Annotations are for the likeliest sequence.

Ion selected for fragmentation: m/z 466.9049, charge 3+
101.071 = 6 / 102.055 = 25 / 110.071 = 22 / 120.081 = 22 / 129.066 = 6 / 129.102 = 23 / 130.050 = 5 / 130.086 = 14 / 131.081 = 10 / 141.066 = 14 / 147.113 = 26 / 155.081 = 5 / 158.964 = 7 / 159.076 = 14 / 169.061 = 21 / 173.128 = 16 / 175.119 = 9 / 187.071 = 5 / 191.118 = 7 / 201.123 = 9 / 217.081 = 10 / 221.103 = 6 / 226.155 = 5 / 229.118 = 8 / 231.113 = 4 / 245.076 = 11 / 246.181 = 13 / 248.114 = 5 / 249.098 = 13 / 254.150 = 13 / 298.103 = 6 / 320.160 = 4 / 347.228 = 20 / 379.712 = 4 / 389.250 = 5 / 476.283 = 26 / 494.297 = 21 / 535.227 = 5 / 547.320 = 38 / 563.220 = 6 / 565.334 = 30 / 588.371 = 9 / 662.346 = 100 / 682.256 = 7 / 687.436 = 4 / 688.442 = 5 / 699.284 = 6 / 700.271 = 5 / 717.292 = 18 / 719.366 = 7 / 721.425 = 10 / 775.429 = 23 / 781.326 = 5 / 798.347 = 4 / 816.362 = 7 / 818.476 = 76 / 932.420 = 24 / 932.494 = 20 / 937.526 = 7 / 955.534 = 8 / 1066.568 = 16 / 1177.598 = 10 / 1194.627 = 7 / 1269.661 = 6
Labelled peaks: y1 +K 147.113 | y2 +V 246.181 | y3 +T 347.228 | y4 +F 494.297 | y5 +A 565.334 | y7 +GV 721.425 | y8 +P 818.476 | y9 +H 955.534 | y12 +GEQ 1269.661 | b2 +EG 187.071 | y1-H2O 129.102 | y1-NH3 130.086 | y4-H2O 476.283 | y5-H2O 547.320 | y9-H2O 937.526 | y10-NH3 1066.568 | y11-H2O 1194.627 | b2-H2O 169.061 | b3-H2O 298.103 | b5-H2O 563.220 | b7-H2O 717.292 | b8-H2O 816.362 | a1 102.055 | a2 159.076 | PG internal 155.081 | TV-CO internal 173.128 | TV internal 201.123 | PGV internal 254.150 | AFT internal 320.160 | imm(Q) 101.071 | imm(H) 110.071 | imm(F) 120.081
Match: EGEQHPGVAFTVK
Confidence in the match: 0.99
Alternatives: none close
Mass error: -0.8 ppm | Explained intensity: 60% | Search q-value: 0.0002 | Source protein: (R)-citramalate synthase (cimA, A0A2K5AS34) | Position in protein: 51-63 | Organism: Candidatus Nitrosocaldus | Order taken from the database: E3-Q4, G7-V8

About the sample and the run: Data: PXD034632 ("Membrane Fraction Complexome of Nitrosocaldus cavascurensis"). The sample originates from Candidatus Nitrosocaldus cavascurensis. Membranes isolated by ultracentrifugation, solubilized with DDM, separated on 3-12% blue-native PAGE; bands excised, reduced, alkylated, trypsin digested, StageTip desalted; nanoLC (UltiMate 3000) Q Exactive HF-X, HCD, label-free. Sample conditions: material: cell membrane fraction; medium: freshwater medium with 1 mM ammonium chloride and 1 mM pyruvate; setting: bioreactor batch culture at 68 °C, pH 7.0; extract: n-dodecyl-beta-D-maltoside solubilized membrane proteins, blue-native PAGE gel bands. The proteins were cleaved with trypsin. Peaks come from MaxQuant's processed lists, in which most multiply charged fragments are given as 1+.